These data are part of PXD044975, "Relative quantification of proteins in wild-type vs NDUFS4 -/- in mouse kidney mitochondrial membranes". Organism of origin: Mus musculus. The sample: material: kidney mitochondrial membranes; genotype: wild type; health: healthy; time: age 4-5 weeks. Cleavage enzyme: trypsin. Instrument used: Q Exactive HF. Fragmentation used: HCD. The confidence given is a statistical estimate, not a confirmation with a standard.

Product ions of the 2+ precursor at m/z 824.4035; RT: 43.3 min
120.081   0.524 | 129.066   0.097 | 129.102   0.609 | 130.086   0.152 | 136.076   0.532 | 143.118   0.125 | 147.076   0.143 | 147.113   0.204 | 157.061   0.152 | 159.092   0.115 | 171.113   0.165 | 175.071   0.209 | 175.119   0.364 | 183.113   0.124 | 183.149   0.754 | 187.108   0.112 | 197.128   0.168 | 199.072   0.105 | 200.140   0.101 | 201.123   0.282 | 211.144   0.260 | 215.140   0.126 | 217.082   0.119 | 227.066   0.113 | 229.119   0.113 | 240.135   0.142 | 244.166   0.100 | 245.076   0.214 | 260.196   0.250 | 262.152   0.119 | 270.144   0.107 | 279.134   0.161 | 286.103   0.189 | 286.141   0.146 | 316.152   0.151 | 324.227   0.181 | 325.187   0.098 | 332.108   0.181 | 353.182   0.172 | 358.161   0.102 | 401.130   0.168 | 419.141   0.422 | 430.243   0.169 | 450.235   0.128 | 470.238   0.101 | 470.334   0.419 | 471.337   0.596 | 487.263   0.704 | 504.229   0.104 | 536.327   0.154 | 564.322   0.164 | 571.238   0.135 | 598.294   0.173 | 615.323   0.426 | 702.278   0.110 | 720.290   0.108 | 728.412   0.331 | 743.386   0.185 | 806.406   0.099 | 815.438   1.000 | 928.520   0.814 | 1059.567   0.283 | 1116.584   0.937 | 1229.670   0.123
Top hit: SSEDLGMLSIQGPASR, confident, 99%
Mods: none; Monoisotopic mass: 1646.7934 Da; Precursor mass error: -0.6 ppm; Intensity explained: 56%; Cleavages seen: 12 of 15; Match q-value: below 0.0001; Protein: Sarcosine dehydrogenase, mitochondrial (Sardh, Q99LB7); Taxon: Mus musculus; Neutral mass: 1646.792 Da
Annotation: 175.119 y1 +R | 262.152 y2 +S | 430.243 y4 +PA | 487.263 y5 +G | 615.323 y6 +Q | 728.412 y7 +I | 815.438 y8 +S | 928.520 y9 +L | 1059.567 y10 +M | 1116.584 y11 +G | 1229.670 y12 +L | 175.071 b2 +SS | 419.141 b4 +ED | 720.290 b7 +LGM | 470.238 y5-NH3 | 598.294 y6-NH3 | 157.061 b2-H2O | 286.103 b3-H2O | 401.130 b4-H2O | 571.238 b6-H2O | 702.278 b7-H2O | 147.076 a2 | 143.118 int LG-CO | 171.113 int LG | 183.113 int LS-H2O | 199.072 int SE-H2O | 201.123 int LS | 217.082 int SE | 227.066 int ED-H2O | 229.119 int DL | 245.076 int ED | 286.141 int DLG | 332.108 int SED | 358.161 int EDL